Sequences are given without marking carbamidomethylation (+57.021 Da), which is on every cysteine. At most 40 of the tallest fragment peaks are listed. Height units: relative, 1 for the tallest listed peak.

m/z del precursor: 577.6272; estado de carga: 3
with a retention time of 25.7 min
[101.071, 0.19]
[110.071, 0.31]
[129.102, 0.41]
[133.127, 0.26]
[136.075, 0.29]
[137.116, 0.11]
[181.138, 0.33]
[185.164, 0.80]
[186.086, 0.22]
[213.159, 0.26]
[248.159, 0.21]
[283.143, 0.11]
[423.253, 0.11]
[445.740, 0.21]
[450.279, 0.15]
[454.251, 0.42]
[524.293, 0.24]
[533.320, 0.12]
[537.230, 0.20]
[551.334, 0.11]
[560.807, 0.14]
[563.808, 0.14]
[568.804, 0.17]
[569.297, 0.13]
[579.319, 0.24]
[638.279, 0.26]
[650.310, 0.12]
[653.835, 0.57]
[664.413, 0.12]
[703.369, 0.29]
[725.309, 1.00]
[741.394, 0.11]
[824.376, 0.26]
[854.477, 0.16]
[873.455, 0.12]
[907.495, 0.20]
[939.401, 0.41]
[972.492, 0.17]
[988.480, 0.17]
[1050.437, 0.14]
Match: KAIHTLQDVSTCETK - 0.99
Mods: only the fixed ones; Theoretical neutral mass: 1729.8669 Da; Precursor mass error: -4.1 ppm; Matched intensity: 46%; Bond coverage: 8 of 14; Protein: Protein TASOR 2 (TASOR2, Q5VWN6); Species: Homo sapiens; Neutral mass: 1729.860 Da; Residues the ladder does not order: K1-H4, T5-L6, C12-E13, T14-K15
What each peak is:
[101.071, 0.19] (immonium Q)
[110.071, 0.31] (immonium H)
[129.102, 0.41] (y1-H2O)
[133.127, 0.26] (?)
[136.075, 0.29] (?)
[137.116, 0.11] (?)
[181.138, 0.33] (?)
[185.164, 0.80] (?)
[186.086, 0.22] (?)
[213.159, 0.26] (?)
[248.159, 0.21] (y2)
[283.143, 0.11] (?)
[423.253, 0.11] (?)
[445.740, 0.21] (b8-NH3++)
[450.279, 0.15] (b4)
[454.251, 0.42] (b8++)
[524.293, 0.24] (?)
[533.320, 0.12] (b5-H2O)
[537.230, 0.20] (y4)
[551.334, 0.11] (?)
[560.807, 0.14] (?)
[563.808, 0.14] (?)
[568.804, 0.17] (?)
[569.297, 0.13] (?)
[579.319, 0.24] (?)
[638.279, 0.26] (y5)
[650.310, 0.12] (?)
[653.835, 0.57] (?)
[664.413, 0.12] (b6)
[703.369, 0.29] (?)
[725.309, 1.00] (y6)
[741.394, 0.11] (?)
[824.376, 0.26] (y7)
[854.477, 0.16] (?)
[873.455, 0.12] (?)
[907.495, 0.20] (b8)
[939.401, 0.41] (y8)
[972.492, 0.17] (?)
[988.480, 0.17] (?)
[1050.437, 0.14] (y9-NH3)

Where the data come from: The biological source of the sample is Homo sapiens. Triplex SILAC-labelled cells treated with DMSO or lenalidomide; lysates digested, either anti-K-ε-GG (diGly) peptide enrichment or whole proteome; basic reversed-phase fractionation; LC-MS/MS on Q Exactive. Conditions of this sample: extract: whole proteome; method: triplex SILAC (light/medium/heavy), basic reversed-phase fractionation, Q Exactive; silac mix: light lenalidomide 1 uM, medium lenalidomide 10 uM, heavy DMSO; fraction: 19. Digest: trypsin. Peptides were fragmented with HCD.